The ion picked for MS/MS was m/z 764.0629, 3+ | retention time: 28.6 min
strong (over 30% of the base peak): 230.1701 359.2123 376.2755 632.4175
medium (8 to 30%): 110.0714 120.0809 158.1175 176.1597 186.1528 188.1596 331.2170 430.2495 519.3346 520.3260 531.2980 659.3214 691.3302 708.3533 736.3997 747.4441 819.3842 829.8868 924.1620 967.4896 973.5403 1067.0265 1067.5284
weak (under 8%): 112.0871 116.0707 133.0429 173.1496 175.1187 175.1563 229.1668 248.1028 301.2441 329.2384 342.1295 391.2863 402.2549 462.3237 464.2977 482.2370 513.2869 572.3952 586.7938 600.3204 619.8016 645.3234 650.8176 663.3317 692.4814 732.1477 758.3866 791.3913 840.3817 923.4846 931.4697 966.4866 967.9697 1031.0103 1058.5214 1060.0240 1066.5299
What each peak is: y1 +K(tmt) at 376.2755, y2 +E(me) at 519.3346, y3 +I at 632.4175, y4 +D at 747.4441, y6 +PE at 973.5403, y11++ at 736.3997, y15++ at 966.4866, b1 +(tmt)-E at 359.2123, b2 +A at 430.2495, b3 +T at 531.2980, b4 +C(cam) at 691.3302, b5 +Q at 819.3842, b10++ at 659.3214, b13++ +PED at 829.8868, b3-H2O at 513.2869, a1 at 331.2170, a2 at 402.2549, a4 at 663.3317, a5 at 791.3913, prec-NH3+++ at 758.3866, internal-PED at 342.1295, immonium R-NH3 at 112.0871, immonium C(cam) at 133.0429, cleaved tag at 230.1701
Best match: (tmt)-EATC(cam)QPSGTRPEDIE(me)K(tmt), probability 90%
Formula: C90[13C]8H162N24[15N]2O34S
Calculated mass: 2289.1677 Da
Backbone bonds with an ion: 10 of 15
Neutral mass: 2289.167 Da
Order taken from the database: P6-R10, P11-E12

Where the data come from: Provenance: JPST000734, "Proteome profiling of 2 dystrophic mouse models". The sample material stems from Mus musculus. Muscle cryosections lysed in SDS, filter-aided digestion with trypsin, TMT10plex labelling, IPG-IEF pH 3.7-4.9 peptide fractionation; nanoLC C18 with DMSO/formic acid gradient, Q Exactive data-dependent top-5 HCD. Proteolysis was carried out with trypsin. Acquisition details: instrument Q Exactive, fragmentation HCD.